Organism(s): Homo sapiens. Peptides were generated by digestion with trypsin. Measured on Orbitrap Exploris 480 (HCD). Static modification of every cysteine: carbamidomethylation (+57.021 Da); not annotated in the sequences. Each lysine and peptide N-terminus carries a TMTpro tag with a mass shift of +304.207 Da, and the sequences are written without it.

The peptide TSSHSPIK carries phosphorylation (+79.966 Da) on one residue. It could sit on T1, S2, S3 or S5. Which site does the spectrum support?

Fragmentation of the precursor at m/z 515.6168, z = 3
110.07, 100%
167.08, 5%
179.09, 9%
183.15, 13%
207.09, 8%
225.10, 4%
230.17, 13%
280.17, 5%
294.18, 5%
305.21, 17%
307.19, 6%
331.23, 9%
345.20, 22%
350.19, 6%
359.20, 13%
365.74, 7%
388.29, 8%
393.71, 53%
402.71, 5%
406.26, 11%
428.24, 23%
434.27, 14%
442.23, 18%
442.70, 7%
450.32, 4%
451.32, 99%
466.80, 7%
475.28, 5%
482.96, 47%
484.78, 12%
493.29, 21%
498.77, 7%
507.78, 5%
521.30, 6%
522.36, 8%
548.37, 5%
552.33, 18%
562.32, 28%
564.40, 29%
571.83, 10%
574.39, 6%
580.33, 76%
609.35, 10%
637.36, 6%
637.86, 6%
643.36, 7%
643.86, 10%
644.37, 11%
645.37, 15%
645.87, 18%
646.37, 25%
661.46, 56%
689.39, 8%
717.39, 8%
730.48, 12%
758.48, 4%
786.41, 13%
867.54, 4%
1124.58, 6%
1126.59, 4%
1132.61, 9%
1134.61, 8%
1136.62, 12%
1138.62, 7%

The modification is assigned to S5: TSSHS[+79.9663]PIK. Putting the modification on S5 matches b4++ at 359.20, b3 at 580.33 and b4 at 717.39; putting it on S3 does not. There is a fit between b4++ at 359.20, b2 at 493.29 and b3 at 580.33 and S5, and none between b4++ at 359.20, b2 at 493.29 and b3 at 580.33 and S2. The assignment to S5 agrees with b4++ at 359.20, b2 at 493.29 and b3 at 580.33, while the assignment to T1 does not.

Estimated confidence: 99%
Fragment annotation: imm H (110.07), internal-SH-H2O (207.09), internal-SH (225.10), tag ion (305.21), y3++ (331.23), b4-H2O++ (350.19), b4++ (359.20), y4-H3PO4++ (365.74), b5-H3PO4++ (393.71), b1 (406.26), y5-H3PO4++ (434.27), b6-H3PO4++ (442.23), b5++ (442.70), y1 (451.32), b2-H2O (475.28), precursor-H3PO4+++ (482.96), b2 (493.29), b7-H3PO4++ (498.77), y7-H3PO4++ (521.30), a3 (552.33), b3-H2O (562.32), y2 (564.40), b3 (580.33), y3 (661.46), a4 (689.39), b4 (717.39), y4-H3PO4 (730.48), b5-H3PO4 (786.41), y5-H3PO4 (867.54)